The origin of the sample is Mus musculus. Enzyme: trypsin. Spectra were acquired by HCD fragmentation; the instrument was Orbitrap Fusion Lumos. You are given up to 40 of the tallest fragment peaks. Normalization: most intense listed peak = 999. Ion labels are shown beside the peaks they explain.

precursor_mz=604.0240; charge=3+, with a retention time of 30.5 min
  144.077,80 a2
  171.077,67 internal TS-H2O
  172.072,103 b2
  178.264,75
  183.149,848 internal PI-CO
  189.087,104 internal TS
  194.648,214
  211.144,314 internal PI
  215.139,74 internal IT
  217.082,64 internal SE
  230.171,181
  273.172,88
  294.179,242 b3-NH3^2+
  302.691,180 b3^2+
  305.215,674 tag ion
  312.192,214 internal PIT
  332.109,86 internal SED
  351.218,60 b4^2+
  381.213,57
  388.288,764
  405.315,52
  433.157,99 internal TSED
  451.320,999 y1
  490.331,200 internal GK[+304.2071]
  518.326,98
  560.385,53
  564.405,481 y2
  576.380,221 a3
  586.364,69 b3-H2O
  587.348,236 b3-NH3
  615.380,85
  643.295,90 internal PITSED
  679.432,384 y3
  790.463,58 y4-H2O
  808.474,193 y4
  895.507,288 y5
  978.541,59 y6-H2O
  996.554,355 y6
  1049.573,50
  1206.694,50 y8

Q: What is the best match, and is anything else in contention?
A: NGK[+304.2071]PITSEDIK[+304.2071]
Match probability: 99%

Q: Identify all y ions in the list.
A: y1, y2, y3, y4, y5, y6 and y8.

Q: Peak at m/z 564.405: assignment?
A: Ion y2 is the peak at m/z 564.405: the last 2 residues (IK), charge 1+.